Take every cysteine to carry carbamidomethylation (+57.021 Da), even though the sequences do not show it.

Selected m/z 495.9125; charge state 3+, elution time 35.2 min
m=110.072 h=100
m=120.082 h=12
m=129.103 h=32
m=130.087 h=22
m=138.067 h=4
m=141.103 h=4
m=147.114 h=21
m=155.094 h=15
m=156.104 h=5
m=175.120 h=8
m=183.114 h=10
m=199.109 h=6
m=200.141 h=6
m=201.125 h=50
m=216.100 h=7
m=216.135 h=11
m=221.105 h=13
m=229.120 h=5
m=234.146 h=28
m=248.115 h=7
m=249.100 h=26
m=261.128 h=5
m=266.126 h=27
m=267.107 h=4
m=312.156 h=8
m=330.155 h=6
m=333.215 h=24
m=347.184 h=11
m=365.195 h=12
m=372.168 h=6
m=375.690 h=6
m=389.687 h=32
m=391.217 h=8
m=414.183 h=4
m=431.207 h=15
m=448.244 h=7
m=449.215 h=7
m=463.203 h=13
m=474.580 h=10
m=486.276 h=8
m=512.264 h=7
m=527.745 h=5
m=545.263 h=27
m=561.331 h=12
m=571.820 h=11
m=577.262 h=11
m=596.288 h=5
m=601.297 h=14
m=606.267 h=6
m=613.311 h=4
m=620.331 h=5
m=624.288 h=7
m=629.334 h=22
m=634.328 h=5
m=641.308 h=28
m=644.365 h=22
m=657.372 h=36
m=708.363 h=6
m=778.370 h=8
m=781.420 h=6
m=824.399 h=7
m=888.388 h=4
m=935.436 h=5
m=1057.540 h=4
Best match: HQVFEHM(ox)LDVSK
Confidence in the match: firm
Other contenders: none found
Modified residues: oxidation on M7 | Formula: C65H100N18O20S | Bond coverage: 10 of 11 | From protein: Complement C2 (C2, P06681) | Species: Homo sapiens | Precursor neutral mass: 1484.716 Da
Annotated peaks:
110.07 imm(H)
120.08 imm(F)
129.10 y(1)-H2O
130.09 y(1)-NH3
147.11 y(1)
201.13 int(LD-CO)
216.14 y(2)-H2O
229.12 int(LD)
234.15 y(2)
248.12 b(2)-H2O
249.10 b(2)-NH3
261.13 int(M(ox)L)
266.13 b(2)
333.22 y(3)
347.18 b(3)-H2O
365.20 b(3)
389.69 b(6)++
448.24 y(4)
463.20 b(7)++
474.58 parent-CH4SO+++
512.26 b(4)
561.33 y(5)
577.26 b(9)++
613.31 a(5)
641.31 b(5)
644.37 y(6)-CH4SO
708.36 y(6)
778.37 b(6)
781.42 y(7)-CH4SO
1057.54 y(9)-CH4SO

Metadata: Organism(s): Homo sapiens. Fragmentation mode: HCD.